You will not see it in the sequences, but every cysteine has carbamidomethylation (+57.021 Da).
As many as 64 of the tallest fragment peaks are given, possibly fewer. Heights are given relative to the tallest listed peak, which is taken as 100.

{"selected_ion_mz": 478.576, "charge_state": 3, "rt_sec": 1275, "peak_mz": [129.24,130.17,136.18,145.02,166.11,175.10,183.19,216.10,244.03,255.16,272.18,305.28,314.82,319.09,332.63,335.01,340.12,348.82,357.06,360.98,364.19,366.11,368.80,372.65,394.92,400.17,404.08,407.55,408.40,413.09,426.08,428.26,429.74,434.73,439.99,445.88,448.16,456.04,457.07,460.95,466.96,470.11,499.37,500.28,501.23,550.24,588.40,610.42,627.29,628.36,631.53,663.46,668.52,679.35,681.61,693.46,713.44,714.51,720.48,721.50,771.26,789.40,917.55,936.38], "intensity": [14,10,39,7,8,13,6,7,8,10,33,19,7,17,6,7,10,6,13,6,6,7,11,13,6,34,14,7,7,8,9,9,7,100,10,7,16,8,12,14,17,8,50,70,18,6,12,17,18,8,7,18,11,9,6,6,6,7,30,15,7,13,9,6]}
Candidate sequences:
#1 REVDYGSQVQPR - very strong
PTMs: none; Formula: C60H96N20O21; Calculated monoisotopic mass: 1432.7059 Da; Matched intensity: 47%; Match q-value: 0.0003; Measured neutral mass: 1432.706 Da; Residues the ladder does not order: R1-D4
Ion assignments:
| m/z | ion |
|---|---|
| 129.24 | a_1 |
| 136.18 | Y immonium |
| 175.10 | y_1 |
| 255.16 | y_2-NH3 |
| 272.18 | y_2 |
| 360.98 | b_6++ |
| 400.17 | y_3 |
| 404.08 | b_7++ |
| 499.37 | y_4 |
| 500.28 | b_4 |
| 501.23 | b_4 isotope |
| 610.42 | y_5-NH3 |
| 627.29 | y_5 |
| 628.36 | y_5 isotope |
| 663.46 | b_5 |
| 714.51 | y_6 |
| 720.48 | b_6 |
| 721.50 | b_6 isotope |
| 771.26 | y_7 |
| 789.40 | b_7-H2O |

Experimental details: The sample was prepared from Methylorubrum extorquens PA1. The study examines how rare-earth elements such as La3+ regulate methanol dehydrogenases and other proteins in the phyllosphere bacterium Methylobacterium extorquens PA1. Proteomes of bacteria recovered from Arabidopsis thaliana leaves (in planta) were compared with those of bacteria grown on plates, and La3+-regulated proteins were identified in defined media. Sample conditions: strain: PA1; material: bacterial cells. Protein digestion was performed with trypsin. Acquisition details: instrument Orbitrap Fusion, fragmentation HCD. Fragment tolerance: 0.5 m/z.